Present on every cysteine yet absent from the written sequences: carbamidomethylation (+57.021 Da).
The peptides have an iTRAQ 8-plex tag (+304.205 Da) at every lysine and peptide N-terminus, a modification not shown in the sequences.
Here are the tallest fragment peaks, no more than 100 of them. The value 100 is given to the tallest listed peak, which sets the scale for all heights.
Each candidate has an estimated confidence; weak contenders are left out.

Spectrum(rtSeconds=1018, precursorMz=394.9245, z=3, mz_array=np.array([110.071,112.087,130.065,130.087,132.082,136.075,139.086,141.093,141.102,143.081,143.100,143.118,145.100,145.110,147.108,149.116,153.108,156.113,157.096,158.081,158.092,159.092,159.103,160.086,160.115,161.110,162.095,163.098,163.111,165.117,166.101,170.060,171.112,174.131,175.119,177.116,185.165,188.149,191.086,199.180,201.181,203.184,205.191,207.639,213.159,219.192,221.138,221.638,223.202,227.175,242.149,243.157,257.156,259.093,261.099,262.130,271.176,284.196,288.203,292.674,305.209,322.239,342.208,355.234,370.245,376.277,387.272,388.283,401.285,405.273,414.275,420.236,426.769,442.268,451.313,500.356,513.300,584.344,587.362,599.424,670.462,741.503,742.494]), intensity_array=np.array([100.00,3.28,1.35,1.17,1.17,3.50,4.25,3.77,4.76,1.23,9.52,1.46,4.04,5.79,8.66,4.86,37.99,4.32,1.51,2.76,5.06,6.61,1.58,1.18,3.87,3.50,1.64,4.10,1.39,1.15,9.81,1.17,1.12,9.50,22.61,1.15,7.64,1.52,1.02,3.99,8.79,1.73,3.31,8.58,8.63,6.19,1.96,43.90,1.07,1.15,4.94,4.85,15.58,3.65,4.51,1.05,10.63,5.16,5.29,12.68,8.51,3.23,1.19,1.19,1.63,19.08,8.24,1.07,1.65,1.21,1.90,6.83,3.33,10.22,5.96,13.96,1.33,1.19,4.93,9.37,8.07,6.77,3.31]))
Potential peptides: {"HAAVLVLR": 0.99}
Mods: only the fixed ones
Molecular formula: C47[13C]7H95N16[15N]O12
Calculated monoisotopic mass: 1181.7551 Da
Mass error: -2.9 ppm
Backbone bonds with an ion: 7 of 7
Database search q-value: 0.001
Observed mass: 1181.752 Da
Order taken from the database: none
Interpreted peaks: 110.07 = H immonium | 112.09 = R-NH3 immonium | 143.08 = internal AA | 143.12 = internal AV-CO | 158.09 = y1-NH3+ | 171.11 = internal AV | 175.12 = y1+ | 185.17 = internal VL-CO | 213.16 = internal VL | 221.64 = b1++ | 242.15 = internal AAV | 257.16 = b2++ | 271.18 = y2-NH3+ | 284.20 = internal AVL | 288.20 = y2+ | 292.67 = b3++ | 342.21 = b4++ | 355.23 = internal AAVL | 370.25 = y3-NH3+ | 387.27 = y3+ | 414.28 = a1+ | 442.27 = b1+ | 500.36 = y4+ | 513.30 = b2+ | 584.34 = b3+ | 599.42 = y5+ | 670.46 = y6+ | 741.50 = y7+

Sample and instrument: Enzyme used for proteolysis: trypsin. For these measurements the instrument was Q Exactive.